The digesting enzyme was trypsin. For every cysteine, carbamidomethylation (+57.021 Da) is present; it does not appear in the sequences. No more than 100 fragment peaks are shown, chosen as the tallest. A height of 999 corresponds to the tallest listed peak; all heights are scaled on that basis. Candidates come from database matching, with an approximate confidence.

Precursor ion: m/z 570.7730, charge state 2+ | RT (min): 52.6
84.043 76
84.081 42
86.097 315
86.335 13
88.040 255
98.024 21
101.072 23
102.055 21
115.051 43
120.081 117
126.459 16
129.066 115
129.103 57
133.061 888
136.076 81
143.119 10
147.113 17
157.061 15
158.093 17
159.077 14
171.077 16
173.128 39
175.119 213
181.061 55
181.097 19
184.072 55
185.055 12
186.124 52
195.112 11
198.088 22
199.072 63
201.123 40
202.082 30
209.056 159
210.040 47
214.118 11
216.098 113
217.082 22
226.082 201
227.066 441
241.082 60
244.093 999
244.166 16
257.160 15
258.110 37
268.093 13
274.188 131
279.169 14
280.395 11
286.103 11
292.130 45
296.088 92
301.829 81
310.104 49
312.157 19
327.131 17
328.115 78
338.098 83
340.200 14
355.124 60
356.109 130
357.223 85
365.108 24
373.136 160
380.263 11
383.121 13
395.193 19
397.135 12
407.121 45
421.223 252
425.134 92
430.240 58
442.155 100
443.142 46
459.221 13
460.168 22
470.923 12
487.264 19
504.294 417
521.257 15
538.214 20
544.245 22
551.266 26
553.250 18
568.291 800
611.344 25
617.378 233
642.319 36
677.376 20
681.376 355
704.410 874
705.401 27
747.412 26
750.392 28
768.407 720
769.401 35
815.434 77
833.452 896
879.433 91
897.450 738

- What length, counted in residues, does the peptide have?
  A total of 9 residues.

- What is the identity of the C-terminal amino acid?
  That is arginine (R).

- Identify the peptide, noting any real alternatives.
  1. DQESLFM[+15.9949]VR (99%)

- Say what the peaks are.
  84.043 [imm E-H2O] | 86.097 [imm L/I] | 88.040 [a1] | 101.072 [imm Q] | 102.055 [imm E] | 120.081 [imm F] | 158.093 [y1-NH3] | 173.128 [internal SL-CO] | 175.119 [y1] | 199.072 [internal ES-H2O] | 201.123 [internal SL] | 216.098 [a2] | 217.082 [internal ES] | 226.082 [b2-H2O] | 227.066 [b2-NH3] | 244.093 [b2] | 257.160 [y2-NH3] | 258.110 [internal QE] | 274.188 [y2] | 355.124 [b3-H2O] | 356.109 [b3-NH3] | 357.223 [y3-CH4SO] | 373.136 [b3] | 421.223 [y3] | 442.155 [b4-H2O] | 443.142 [b4-NH3] | 460.168 [b4] | 504.294 [y4-CH4SO] | 551.266 [y4-NH3] | 568.291 [y4] | 617.378 [y5-CH4SO] | 681.376 [y5] | 704.410 [y6-CH4SO] | 750.392 [y6-H2O] | 768.407 [y6] | 833.452 [y7-CH4SO] | 879.433 [y7-H2O] | 897.450 [y7]

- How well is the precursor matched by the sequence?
  Theory gives m/z 570.7713; the error is then +2.9 ppm.

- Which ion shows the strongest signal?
  The signal at m/z 244.093 is annotated b2: the first 2 residues (DQ), charge 1+.

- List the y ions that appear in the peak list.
  y1, y2, y3, y4, y5, y6 and y7.

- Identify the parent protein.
  26S proteasome regulatory subunit RPN1 (SMACR_04798, A0A8S9A7L0), residues 747 to 755.